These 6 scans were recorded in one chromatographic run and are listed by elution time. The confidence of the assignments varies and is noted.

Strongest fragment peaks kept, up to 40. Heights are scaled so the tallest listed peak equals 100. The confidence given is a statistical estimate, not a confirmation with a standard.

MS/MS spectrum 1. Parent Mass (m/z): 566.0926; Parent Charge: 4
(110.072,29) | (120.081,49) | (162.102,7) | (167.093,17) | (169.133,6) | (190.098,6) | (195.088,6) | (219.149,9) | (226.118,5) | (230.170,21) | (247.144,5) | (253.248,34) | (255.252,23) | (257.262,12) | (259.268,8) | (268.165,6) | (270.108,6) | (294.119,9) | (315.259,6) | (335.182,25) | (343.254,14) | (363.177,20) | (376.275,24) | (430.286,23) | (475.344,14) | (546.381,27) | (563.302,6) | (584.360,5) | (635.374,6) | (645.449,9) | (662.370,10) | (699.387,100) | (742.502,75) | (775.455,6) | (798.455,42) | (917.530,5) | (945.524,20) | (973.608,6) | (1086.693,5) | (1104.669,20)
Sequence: (+229.16)-GDTIK(+229.16)LPAGTIAYLVNR isolated at M+1
Posterior probability: 0.35
Runners-up: (+229.16)-EQPPSLTQTIGK(+229.16)FK(+229.16) (0.10)
The fragments do not clearly separate these candidates.
Assignments, assuming the first:
- 230.170: whole tag
- 635.374: y12-18^2
- 973.608: b5
- 1086.693: b6

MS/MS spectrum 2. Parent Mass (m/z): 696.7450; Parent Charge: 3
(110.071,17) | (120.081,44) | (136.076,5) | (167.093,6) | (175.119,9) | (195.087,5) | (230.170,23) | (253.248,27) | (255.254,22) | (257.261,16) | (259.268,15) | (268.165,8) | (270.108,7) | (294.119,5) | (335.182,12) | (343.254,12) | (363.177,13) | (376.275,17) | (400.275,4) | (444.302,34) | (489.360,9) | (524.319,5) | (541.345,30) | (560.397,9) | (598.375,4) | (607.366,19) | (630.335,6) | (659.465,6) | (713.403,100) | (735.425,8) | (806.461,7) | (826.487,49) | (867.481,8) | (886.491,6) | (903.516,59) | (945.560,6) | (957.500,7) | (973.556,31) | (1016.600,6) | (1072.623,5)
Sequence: unknown

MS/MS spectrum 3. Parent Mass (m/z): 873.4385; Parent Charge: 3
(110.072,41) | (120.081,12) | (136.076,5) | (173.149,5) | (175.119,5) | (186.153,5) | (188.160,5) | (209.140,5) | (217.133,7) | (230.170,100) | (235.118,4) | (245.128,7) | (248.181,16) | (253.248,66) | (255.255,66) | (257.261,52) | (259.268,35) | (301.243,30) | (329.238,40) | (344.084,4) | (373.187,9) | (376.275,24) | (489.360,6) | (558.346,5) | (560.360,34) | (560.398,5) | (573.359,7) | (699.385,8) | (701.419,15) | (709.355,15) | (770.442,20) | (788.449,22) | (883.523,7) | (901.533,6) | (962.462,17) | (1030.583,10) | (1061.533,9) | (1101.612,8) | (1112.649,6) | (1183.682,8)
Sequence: [+229.1629]-VPFQSLEALGC[+45.9877]HVD[-18.0106]GVC[+45.9877]PSK[+229.1629]
Posterior probability: 0.40
Assignments:
- 110.072: immonium H
- 120.081: immonium F
- 217.133: internal-PF-28
- 230.170: whole tag
- 245.128: internal-PF
- 301.243: a1
- 329.238: b1
- 344.084: internal-GC[+45.9877]H
- 373.187: internal-PFQ
- 376.275: y1
- 560.360: y3
- 573.359: b3
- 701.419: b4
- 709.355: y4
- 770.442: b5-18
- 788.449: b5
- 883.523: b6-18
- 901.533: b6
- 962.462: y7
- 1030.583: b7
- 1061.533: y8
- 1101.612: b8

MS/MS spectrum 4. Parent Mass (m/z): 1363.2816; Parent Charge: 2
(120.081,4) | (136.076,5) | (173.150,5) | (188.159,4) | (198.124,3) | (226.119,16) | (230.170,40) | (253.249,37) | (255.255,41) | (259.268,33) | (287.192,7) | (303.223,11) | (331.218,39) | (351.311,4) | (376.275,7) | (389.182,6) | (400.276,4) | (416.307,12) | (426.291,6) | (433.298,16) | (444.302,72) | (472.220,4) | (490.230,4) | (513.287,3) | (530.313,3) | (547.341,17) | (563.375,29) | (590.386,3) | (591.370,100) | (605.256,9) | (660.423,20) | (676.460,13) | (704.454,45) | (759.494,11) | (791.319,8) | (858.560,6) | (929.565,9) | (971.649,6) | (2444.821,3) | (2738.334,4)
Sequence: (+229.16)-TLFLPQYTDADFILVVLNGK(+229.16)
Posterior probability: 0.99
Elemental formula: C124[13C]8H207N25[15N]2O34; Mass error: -0.8 ppm; Backbone bonds with an ion: 12 of 19
Assignments:
- 120.081: immonium F
- 136.076: immonium Y
- 198.124: internal-PQ-28
- 226.119: internal-PQ
- 230.170: whole tag
- 303.223: a1
- 331.218: b1
- 376.275: y1
- 389.182: internal-PQY
- 416.307: a2
- 426.291: b2-18
- 433.298: y2
- 444.302: b2
- 490.230: internal-PQYT
- 530.313: y3-17
- 547.341: y3
- 563.375: a3
- 591.370: b3
- 605.256: internal-PQYTD
- 660.423: y4
- 676.460: a4
- 704.454: b4
- 759.494: y5
- 858.560: y6
- 929.565: b6
- 971.649: y7

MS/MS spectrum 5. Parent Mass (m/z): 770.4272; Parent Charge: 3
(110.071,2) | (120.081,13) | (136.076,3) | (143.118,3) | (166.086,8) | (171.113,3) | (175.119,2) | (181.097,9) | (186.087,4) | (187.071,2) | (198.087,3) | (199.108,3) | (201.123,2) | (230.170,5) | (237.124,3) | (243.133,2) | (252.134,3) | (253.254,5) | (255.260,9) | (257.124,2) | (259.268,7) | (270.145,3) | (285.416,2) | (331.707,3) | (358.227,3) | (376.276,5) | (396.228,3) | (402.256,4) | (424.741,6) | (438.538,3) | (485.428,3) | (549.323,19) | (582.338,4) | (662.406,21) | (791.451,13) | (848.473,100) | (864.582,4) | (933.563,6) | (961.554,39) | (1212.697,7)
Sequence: (+229.16)-ATFLEGIISSLPTLGAGQSAF
Posterior probability: 0.90
Elemental formula: C103[13C]4H170N23[15N]O32; Mass error: +3.5 ppm; Backbone bonds with an ion: 8 of 20
Assignments:
- 120.081: immonium F
- 143.118: internal-GI-28
- 166.086: y1
- 171.113: internal-GI
- 181.097: internal-PT-18
- 186.087: internal-GQ
- 187.071: internal-EG
- 199.108: internal-PT
- 201.123: internal-IS
- 230.170: whole tag
- 237.124: y2
- 243.133: internal-LE
- 257.124: internal-AGQ
- 402.256: b2
- 549.323: b3
- 662.406: b4
- 791.451: b5
- 848.473: b6
- 933.563: a7
- 961.554: b7

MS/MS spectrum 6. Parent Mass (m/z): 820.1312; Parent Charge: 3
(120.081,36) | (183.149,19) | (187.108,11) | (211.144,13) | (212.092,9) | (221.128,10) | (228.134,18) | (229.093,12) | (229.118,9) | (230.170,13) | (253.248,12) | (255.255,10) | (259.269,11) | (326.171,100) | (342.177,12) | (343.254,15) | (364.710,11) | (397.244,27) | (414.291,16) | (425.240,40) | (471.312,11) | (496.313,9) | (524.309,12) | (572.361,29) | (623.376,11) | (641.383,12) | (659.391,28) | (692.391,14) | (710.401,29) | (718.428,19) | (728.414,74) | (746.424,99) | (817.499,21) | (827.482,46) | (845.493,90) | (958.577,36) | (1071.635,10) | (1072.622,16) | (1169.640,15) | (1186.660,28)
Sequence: (+229.16)-LAGTSSVINNLPLDVVAATFNL
Posterior probability: 0.90
Elemental formula: C108[13C]4H185N26[15N]O34; Mass error: +1.5 ppm; Backbone bonds with an ion: 10 of 21
Assignments:
- 120.081: immonium F
- 183.149: internal-LP-28
- 187.108: internal-SV
- 211.144: internal-LP
- 228.134: y2-18
- 229.093: internal-NN
- 229.118: y2-17
- 230.170: whole tag
- 326.171: internal-PLD
- 342.177: internal-INN
- 343.254: b1
- 414.291: b2
- 425.240: internal-PLDV
- 471.312: b3
- 524.309: internal-PLDVV
- 572.361: b4
- 641.383: b5-18
- 659.391: b5
- 718.428: a6
- 728.414: b6-18
- 746.424: b6
- 817.499: a7
- 827.482: b7-18
- 845.493: b7
- 958.577: b8
- 1072.622: b9
- 1169.640: b10-17
- 1186.660: b10

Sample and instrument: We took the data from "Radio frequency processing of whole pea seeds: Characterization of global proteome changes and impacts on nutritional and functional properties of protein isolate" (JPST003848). Biological source: Lathyrus oleraceus subsp. oleraceus. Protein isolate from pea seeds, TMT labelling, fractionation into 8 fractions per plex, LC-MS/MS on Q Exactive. Recorded for this sample: material: seed protein isolate. Digestion was done with trypsin. MS/MS acquired on Q Exactive.